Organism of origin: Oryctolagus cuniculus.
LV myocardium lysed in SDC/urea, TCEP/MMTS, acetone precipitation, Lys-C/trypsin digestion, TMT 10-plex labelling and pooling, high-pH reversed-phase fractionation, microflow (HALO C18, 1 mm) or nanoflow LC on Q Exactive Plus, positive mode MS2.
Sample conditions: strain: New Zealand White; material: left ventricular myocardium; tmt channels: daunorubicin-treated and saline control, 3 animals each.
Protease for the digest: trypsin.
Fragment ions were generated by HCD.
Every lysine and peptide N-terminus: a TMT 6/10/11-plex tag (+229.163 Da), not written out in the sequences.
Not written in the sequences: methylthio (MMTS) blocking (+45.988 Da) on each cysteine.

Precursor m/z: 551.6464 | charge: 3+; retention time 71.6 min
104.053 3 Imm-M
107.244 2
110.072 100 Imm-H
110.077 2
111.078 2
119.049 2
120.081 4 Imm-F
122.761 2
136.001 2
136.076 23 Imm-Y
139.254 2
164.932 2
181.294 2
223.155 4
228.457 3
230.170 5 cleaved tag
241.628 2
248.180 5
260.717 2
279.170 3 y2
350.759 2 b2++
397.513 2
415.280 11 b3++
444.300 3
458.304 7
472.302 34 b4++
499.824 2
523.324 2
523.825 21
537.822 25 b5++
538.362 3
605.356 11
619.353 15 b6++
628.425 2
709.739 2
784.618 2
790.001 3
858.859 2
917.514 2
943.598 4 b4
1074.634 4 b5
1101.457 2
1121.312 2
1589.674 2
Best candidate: KLENMYHLF
ID confidence: near certain, 98%
Formula: C72[13C]8H123N15[15N]2O18S | Precursor mass error: +0.7 ppm | Matched intensity: 69% | Precursor neutral mass: 1651.917 Da | Residues whose order the peaks leave open: K1-L2, L8-F9